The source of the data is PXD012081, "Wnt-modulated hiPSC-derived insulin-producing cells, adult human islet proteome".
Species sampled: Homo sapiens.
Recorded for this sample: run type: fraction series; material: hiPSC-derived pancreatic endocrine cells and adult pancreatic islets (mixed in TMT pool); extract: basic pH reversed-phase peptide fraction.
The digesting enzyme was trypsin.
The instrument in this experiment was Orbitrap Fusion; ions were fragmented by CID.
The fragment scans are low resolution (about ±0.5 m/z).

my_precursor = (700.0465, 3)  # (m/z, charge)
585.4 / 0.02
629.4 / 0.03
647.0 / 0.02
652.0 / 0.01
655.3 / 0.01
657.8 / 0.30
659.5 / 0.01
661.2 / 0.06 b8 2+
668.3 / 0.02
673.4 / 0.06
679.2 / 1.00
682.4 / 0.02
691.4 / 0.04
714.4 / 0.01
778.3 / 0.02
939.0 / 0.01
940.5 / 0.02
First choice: (tmt)-DGNM(ox)QTAK(tmt)PSAM(ox)K(tmt)
Chance of being right: 60%
Competing matches: none in contention
Precursor neutral mass: 2097.118 Da